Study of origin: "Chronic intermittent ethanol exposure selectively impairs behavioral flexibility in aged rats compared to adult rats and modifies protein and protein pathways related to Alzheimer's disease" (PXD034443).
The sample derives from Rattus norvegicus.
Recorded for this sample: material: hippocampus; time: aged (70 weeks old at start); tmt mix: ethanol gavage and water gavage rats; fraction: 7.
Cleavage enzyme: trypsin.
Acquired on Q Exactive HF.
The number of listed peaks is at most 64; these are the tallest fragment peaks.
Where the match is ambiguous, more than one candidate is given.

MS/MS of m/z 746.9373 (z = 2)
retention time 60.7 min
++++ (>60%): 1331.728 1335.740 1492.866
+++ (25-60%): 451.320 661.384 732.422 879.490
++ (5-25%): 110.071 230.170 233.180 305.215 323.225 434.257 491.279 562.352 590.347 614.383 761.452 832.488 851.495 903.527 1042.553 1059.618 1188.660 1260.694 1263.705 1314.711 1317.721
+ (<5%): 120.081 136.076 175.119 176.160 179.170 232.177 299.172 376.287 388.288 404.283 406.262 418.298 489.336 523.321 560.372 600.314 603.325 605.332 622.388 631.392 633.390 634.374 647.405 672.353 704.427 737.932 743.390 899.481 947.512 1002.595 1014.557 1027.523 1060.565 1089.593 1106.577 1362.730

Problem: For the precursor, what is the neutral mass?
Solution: 1491.860 Da, the result of (m/z minus 1.00728) times 2.

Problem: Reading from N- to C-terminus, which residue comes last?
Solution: That is lysine (K).

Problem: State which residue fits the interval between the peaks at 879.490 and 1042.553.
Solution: Delta = 163.063; match: tyrosine (Y) (residue mass 163.063).

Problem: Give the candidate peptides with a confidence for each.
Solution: (tmtpro)-EGVAAFYK(tmtpro)
P(correct): 99%
Alternative assignments: none in contention

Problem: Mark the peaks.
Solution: 120.081: Imm-F; 136.076: Imm-Y; 299.172: int GVAA; 305.215: tag ion; 406.262: a1; 434.257: b1; 451.320: y1; 491.279: b2; 562.352: a3; 590.347: b3; 614.383: y2; 633.390: a4; 661.384: b4; 704.427: a5; 732.422: b5; 737.932: p-H2O(2+); 761.452: y3; 832.488: y4; 851.495: a6; 879.490: b6; 903.527: y5; 1002.595: y6; 1014.557: a7; 1042.553: b7; 1059.618: y7; 1492.866: p

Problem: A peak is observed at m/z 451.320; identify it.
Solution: It is y1 at m/z 451.320: the last residue (K), charge 1+.